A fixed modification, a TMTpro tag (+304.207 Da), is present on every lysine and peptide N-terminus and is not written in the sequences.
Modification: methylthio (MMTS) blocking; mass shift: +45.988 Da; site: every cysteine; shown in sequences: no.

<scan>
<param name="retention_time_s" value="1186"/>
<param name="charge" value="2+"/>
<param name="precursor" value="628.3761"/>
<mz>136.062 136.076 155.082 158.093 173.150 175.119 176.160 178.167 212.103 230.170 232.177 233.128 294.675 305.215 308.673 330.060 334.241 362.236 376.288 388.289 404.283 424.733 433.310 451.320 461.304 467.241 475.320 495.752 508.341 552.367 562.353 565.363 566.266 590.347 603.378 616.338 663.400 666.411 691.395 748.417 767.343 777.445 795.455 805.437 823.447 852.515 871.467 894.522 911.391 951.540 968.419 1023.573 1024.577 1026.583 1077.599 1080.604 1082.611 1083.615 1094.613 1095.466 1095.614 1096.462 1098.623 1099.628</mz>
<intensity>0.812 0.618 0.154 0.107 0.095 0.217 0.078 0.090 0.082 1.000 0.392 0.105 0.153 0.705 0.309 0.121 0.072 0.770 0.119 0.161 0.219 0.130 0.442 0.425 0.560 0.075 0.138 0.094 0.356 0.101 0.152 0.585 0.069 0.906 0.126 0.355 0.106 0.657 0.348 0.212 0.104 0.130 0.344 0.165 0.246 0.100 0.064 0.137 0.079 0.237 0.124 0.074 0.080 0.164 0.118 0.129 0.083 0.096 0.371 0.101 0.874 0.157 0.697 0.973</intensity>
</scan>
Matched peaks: 451.320 [y1 +K]; 508.341 [y2 +G]; 565.363 [y3 +G]; 666.411 [y4 +T]; 795.455 [y5 +E]; 894.522 [y6 +V]; 362.236 [b1 +G]; 461.304 [b2 +V]; 590.347 [b3 +E]; 691.395 [b4 +T]; 748.417 [b5 +G]; 805.437 [b6 +G]; 777.445 [y5-H2O]; 334.241 [a1]; 433.310 [a2]; 562.353 [a3]; 663.400 [a4]; 305.215 [tag ion]
First choice: GVETGGK (firm)
Modifications: only the fixed ones | Calculated monoisotopic mass: 1254.7429 Da | Precursor error: -4.2 ppm | Matched intensity: 40% | Protein: THO complex subunit 4 (ALYREF, Q86V81) | Protein positions: 101-107 | Organism: Homo sapiens | Termini: one end was not made by the enzyme | Residues whose order the peaks leave open: none

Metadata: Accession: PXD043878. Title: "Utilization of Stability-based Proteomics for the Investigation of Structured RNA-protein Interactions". The analysed material came from Homo sapiens. Sample details: strain: LNCaP; material: nuclear lysate. Digestion protease: trypsin. Tandem mass spectra were obtained on Orbitrap Exploris 480 by means of HCD fragmentation.